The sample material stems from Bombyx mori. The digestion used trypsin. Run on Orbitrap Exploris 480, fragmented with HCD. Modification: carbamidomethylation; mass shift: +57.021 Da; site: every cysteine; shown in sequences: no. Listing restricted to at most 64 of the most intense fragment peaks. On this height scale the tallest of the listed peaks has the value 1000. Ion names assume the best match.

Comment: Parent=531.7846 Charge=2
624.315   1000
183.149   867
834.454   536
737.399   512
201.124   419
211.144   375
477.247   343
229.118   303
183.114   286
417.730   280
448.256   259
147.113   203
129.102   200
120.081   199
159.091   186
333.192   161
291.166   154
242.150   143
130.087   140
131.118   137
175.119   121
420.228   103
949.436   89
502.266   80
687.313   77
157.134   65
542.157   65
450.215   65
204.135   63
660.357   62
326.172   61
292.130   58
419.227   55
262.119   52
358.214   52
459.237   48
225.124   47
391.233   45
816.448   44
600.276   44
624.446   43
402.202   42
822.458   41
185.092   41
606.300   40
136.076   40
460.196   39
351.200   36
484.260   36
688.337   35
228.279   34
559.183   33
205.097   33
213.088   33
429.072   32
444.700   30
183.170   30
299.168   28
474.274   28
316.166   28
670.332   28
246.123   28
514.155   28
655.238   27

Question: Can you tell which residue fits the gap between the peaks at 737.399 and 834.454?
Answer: The peaks are 97.055 apart, matching proline (P) with residue mass 97.053.

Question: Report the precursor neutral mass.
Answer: Applying (m/z − 1.00728) × 2 yields 1061.555 Da.

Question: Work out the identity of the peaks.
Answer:
y1 +K 147.113
y2 +W 333.192
y3 +S 420.228
y4 +G 477.247
y5 +F 624.315
y6 +L 737.399
y7 +P 834.454
y7(2+) 417.730
b2 +LD 229.118
b3 +P 326.172
y1-H2O 129.102
y1-NH3 130.087
y2-NH3 316.166
y4-H2O 459.237
y5-H2O 606.300
y7-H2O 816.448
a2 201.124
internal PL-CO 183.149
internal DP-CO 185.092
internal FG 205.097
internal PL 211.144
internal DP 213.088
internal FGS 292.130
internal PLF 358.214
internal PLFGS 502.266
immonium F 120.081
immonium W 159.091

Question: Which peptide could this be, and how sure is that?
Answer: LDPLFGSWK
Certainty: confident, 99%
Not ruled out: -

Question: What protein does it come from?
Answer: Large ribosomal subunit protein uL4 C-terminal domain-containing protein (692659, A0A8R2C6L3), residues 263 to 271; number of other genes with the same peptide: 1.

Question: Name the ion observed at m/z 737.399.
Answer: The annotation at m/z 737.399 is y6, which stands for the last 6 residues (LFGSWK), charge 1+.

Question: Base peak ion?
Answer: The peak at m/z 624.315 is y5: the last 5 residues (FGSWK), charge 1+.